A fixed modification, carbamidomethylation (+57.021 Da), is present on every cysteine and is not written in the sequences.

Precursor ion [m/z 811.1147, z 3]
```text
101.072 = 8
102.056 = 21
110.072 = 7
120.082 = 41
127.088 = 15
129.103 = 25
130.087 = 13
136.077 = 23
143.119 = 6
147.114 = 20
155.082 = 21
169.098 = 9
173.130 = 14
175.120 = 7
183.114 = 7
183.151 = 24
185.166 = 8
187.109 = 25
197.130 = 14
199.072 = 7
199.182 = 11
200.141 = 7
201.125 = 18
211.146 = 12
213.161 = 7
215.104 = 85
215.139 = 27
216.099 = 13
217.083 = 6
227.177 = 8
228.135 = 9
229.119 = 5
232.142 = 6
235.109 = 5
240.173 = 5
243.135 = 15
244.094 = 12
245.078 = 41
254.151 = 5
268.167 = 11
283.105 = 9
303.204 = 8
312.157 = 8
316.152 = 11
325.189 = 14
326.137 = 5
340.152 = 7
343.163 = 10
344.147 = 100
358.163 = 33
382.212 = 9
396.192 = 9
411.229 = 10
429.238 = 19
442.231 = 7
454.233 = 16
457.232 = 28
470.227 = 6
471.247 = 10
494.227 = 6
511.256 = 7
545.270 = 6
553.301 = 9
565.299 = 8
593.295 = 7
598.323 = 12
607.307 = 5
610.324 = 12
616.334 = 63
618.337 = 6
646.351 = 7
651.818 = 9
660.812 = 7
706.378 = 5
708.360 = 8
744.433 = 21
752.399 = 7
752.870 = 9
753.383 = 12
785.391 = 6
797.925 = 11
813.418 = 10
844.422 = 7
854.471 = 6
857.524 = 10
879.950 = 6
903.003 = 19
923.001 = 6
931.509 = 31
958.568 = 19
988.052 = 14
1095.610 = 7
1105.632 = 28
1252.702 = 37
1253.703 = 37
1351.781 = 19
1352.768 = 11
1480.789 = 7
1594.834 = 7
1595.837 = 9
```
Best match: VDEILGPLNEVFFTIKPSEGVK
Posterior probability: 99%
Could also be: none found
Theoretical neutral mass: 2430.3046 Da
Precursor mass error: +7.3 ppm
Share of listed intensity explained: 79%
Protein match: H/ACA ribonucleoprotein complex subunit (GAR1, A0A1D8PF56)
Position in protein: 68-89
Neutral mass: 2430.322 Da
Stretches of unproven order: V1-D2, N9-E10, P17-E19, G20-V21
Fragment matches: 102.056 (immonium E); 120.082 (immonium F); 127.088 (int(GP-CO)); 129.103 (y(1)-H2O); 130.087 (y(1)-NH3); 147.114 (y(1)); 155.082 (int(GP)); 183.151 (int(PL-CO)); 187.109 (a(2)); 197.130 (int(TI-H2O)); 199.072 (int(SE-H2O)); 199.182 (int(IL-CO)); 200.141 (int(LN-CO)); 201.125 (int(EV-CO)); 211.146 (int(PL)); 215.104 (b(2)); 215.139 (int(TI)); 216.099 (int(NE-CO)); 217.083 (int(SE)); 227.177 (int(IL)); 228.135 (int(LN)); 229.119 (int(EV)); 243.135 (int(EI)); 244.094 (int(NE)); 245.078 (int(DE)); 268.167 (int(LGP)); 303.204 (y(3)); 316.152 (a(3)); 325.189 (int(PLN)); 326.137 (b(3)-H2O); 340.152 (int(DEI-H2O)); 343.163 (int(NEV)); 344.147 (b(3)); 358.163 (int(DEI)); 382.212 (int(GPLN)); 396.192 (int(FFT)); 429.238 (a(4)); 442.231 (int(KPSE)); 454.233 (int(PLNE)); 457.232 (b(4)); 470.227 (int(PSEGV)); 471.247 (int(DEIL)); 553.301 (int(PLNEV)); 598.323 (y(6)-H2O); 616.334 (y(6)); 618.337 (y(11)-NH3++); 706.378 (b(7)-H2O); 744.433 (y(7)); 797.925 (y(14)++); 854.471 (y(15)++); 857.524 (y(8)); 903.003 (y(16)++); 923.001 (y(17)-NH3++); 931.509 (y(17)++); 958.568 (y(9)); 988.052 (y(18)++); 1105.632 (y(10)); 1252.702 (y(11)); 1253.703 (y(11) M+1); 1351.781 (y(12)); 1594.834 (y(14)); 1595.837 (y(14) M+1)

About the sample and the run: The sample material stems from Candida albicans. Sample details: material: isolated mitochondria; extract: FASP trypsin digest. enzyme=trypsin. The peptide ions were fragmented by HCD; the mass spectrometer was LTQ Orbitrap Elite.